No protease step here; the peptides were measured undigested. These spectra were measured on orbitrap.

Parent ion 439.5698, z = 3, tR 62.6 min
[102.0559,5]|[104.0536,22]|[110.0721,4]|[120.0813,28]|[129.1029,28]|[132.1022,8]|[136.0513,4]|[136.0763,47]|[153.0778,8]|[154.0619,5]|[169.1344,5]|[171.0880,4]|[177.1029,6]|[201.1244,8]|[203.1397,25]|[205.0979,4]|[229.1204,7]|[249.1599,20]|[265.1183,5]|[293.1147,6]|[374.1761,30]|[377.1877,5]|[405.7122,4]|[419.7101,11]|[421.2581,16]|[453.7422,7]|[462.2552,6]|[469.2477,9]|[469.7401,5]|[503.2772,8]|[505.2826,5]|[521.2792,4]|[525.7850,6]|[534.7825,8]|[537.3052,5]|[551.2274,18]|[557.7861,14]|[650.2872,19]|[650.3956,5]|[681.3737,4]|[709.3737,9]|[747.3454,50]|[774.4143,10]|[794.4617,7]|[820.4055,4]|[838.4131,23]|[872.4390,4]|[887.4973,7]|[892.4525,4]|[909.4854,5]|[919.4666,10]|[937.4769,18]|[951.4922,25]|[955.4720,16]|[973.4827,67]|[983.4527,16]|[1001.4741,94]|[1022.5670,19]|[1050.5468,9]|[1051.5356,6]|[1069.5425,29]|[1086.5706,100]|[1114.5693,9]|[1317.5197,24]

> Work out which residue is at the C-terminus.
Residue: alanine (A).

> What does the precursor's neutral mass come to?
1315.688 Da, found by subtracting 1.00728 from the m/z and multiplying the difference by 3.

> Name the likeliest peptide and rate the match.
KTM(ox)KGFEYILA
Est. probability: 99%
Competing matches: none close

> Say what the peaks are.
203.1397 y2, 377.1877 b3, 505.2826 b4, 709.3737 b6, 838.4131 b7, 419.7101 b7++, 1001.4741 b8, 1114.5693 b9, 557.7861 b9++, 462.2552 y8-NH3++, 1069.5425 y9-H2O, 774.4143 b7-CH4SO, 820.4055 b7-H2O, 937.4769 b8-CH4SO, 681.3737 a6, 973.4827 a8, 1086.5706 a9, 102.0559 imm. E, 104.0536 imm. M, 120.0813 imm. F, 136.0763 imm. Y

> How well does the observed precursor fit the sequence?
The error is +2.2 ppm, given a calculated m/z of 439.5688.